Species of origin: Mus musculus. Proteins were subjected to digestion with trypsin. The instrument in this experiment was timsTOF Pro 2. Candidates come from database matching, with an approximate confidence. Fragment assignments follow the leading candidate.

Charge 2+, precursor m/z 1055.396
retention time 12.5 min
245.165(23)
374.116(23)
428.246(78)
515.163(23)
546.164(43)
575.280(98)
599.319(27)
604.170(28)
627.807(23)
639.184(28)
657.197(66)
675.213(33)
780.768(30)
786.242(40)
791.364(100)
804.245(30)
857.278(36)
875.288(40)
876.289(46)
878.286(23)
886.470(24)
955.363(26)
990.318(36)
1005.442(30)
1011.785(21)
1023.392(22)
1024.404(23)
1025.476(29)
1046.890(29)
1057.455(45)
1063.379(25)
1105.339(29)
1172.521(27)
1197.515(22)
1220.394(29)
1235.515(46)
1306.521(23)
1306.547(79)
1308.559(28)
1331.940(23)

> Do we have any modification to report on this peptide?
Yes - oxidation on M15.

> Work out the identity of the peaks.
428.246: y4, 575.280: y5 +M[Oxidation], 791.364: y7 +SE, 1005.442: y9 +DV, 1235.515: y11 +DD, 1306.547: y12 +A, 955.363: y17++, 546.164: b5, 675.213: b6 +E, 804.245: b7 +E, 875.288: b8 +A, 990.318: b9 +D, 1105.339: b10 +D, 1220.394: b11 +D, 657.197: b6-H2O, 786.242: b7-H2O, 857.278: b8-H2O, 1046.890: prec-NH3++, 374.116: internal DEE

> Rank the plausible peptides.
{"EADDDEEADDDVSEM[Oxidation]PSPK": 0.99}